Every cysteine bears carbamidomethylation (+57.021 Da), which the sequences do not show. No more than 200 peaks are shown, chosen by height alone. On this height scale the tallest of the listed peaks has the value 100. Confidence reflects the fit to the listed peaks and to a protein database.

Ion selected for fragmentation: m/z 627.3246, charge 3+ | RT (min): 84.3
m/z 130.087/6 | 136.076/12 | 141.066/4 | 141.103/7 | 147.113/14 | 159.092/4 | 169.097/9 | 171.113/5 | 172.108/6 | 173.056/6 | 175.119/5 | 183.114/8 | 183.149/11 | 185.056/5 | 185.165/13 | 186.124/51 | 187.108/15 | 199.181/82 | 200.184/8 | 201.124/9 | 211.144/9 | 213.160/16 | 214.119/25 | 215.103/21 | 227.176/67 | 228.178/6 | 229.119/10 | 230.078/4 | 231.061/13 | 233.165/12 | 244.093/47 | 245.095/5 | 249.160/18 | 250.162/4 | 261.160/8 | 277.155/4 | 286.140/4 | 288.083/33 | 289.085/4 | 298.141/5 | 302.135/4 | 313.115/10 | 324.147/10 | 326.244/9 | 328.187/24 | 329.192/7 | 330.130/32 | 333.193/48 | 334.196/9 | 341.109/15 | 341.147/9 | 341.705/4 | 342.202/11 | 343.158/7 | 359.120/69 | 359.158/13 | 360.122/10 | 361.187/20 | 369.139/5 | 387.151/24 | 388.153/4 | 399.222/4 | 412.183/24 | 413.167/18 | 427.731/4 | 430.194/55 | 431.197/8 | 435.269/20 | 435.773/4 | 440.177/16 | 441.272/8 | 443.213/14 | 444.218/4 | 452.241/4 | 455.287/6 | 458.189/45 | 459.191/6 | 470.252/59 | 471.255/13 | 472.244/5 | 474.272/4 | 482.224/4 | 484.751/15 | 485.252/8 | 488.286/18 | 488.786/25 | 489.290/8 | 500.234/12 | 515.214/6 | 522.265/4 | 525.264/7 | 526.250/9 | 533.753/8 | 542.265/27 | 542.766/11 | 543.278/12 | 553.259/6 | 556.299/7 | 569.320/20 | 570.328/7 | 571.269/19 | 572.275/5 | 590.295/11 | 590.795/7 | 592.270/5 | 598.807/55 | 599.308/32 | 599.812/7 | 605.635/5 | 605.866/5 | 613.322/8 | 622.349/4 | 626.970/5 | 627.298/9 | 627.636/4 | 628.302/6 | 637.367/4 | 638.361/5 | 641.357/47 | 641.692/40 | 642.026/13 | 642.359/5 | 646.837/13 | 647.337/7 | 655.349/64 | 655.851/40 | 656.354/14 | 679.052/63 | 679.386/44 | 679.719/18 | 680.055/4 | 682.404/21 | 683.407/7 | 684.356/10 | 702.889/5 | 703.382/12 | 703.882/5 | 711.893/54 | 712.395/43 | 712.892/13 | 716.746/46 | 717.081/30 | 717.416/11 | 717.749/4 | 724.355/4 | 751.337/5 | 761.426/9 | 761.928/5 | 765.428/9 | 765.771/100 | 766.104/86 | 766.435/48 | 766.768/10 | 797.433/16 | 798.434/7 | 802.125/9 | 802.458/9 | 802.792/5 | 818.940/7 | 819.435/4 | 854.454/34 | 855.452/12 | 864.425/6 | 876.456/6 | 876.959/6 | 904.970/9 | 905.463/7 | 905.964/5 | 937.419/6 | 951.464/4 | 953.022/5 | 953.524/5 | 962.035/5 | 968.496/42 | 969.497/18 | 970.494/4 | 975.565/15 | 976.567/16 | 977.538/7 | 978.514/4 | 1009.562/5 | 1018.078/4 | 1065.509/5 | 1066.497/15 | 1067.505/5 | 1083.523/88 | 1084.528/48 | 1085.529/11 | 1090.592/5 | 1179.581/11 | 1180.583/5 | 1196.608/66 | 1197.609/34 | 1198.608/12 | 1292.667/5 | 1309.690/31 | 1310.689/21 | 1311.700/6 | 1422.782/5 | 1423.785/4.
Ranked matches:
1. AGDDVILLDNGDLVHWK [0.99]
Mods: none; Formula: C84H130N22O27; Calculated monoisotopic mass: 1878.9476 Da; Share of listed intensity explained: 62%; From protein: Vab-10 (WBGene00097822, A0A2A6BT21); Protein positions: 1435-1451; Precursor neutral mass: 1878.952 Da
Peaks accounted for: 130.087: y1-NH3, 147.113: y1, 159.092: W immonium, 173.056: int(GD), 185.165: int(VI-CO), 187.108: int(DV-CO), 199.181: int(IL-CO), 200.184: int(IL-CO) M+1, 201.124: int(LD-CO), 213.160: int(VI), 215.103: int(DV), 227.176: int(IL), 228.178: int(IL) M+1, 229.119: int(LD), 230.078: int(DN), 231.061: int(DD), 244.093: b3, 245.095: b3 M+1, 286.140: int(GDL), 288.083: int(GDD), 289.085: int(GDD) M+1, 324.147: int(HW), 326.244: int(VIL), 328.187: int(DVI), 329.192: int(DVI) M+1, 330.130: int(DDV), 333.193: y2, 334.196: y2 M+1, 341.109: b4-H2O, 341.705: y5++, 342.202: int(LLD), 359.120: b4, 360.122: b4 M+1, 387.151: int(GDDV), 388.153: int(GDDV) M+1, 399.222: y6++, 427.731: y7++, 430.194: a5, 431.197: a5 M+1, 440.177: b5-H2O, 441.272: int(DVIL), 443.213: int(DDVI), 444.218: int(DDVI) M+1, 452.241: y3-H2O, 455.287: int(ILLD), 458.189: b5, 459.191: b5 M+1, 470.252: y3, 471.255: y3 M+1, 484.751: y8++, 485.252: y8++ M+1, 533.753: y9-NH3++, 542.265: y9++, 542.766: y9++ M+1, 543.278: a6, 553.259: b6-H2O, 569.320: y4, 570.328: y4 M+1, 571.269: b6, 572.275: b6 M+1, 590.295: y10-NH3++, 590.795: y10-NH3++ M+1, 598.807: y10++, 599.308: y10++ M+1, 599.812: y10++ M+2, 646.837: y11-NH3++, 647.337: y11-NH3++ M+1, 655.349: y11++, 655.851: y11++ M+1, 656.354: y11++ M+2, 682.404: y5, 683.407: y5 M+1, 684.356: b7, 702.889: y12-H2O++, 703.382: y12-NH3++, 703.882: y12-NH3++ M+1, 711.893: y12++, 712.395: y12++ M+1, 712.892: y12++ M+2, 761.426: y13++, 761.928: y13++ M+1, 818.940: y14++, 819.435: y14++ M+1, 854.454: y7, 855.452: y7 M+1, 876.456: y15++, 876.959: y15++ M+1, 904.970: y16++, 951.464: y8-NH3, 968.496: y8, 969.497: y8 M+1, 970.494: y8 M+2, 1066.497: b11-NH3, 1067.505: b11-NH3 M+1, 1083.523: b11, 1084.528: b11 M+1, 1085.529: b11 M+2, 1179.581: y10-NH3, 1180.583: y10-NH3 M+1, 1196.608: y10, 1197.609: y10 M+1, 1198.608: y10 M+2, 1292.667: y11-NH3, 1309.690: y11, 1310.689: y11 M+1, 1311.700: y11 M+2, 1422.782: y12, 1423.785: y12 M+1

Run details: Species in the dataset: Caenorhabditis briggsae and Pristionchus pacificus. Sample details: material: whole animals (gravid adults); genotype: wild type; treatment: IgG control (rabbit IgG); time: adult; extract: immunoprecipitation. The enzyme used for digestion was trypsin. Precursors were fragmented using HCD; instrument: Q Exactive Plus.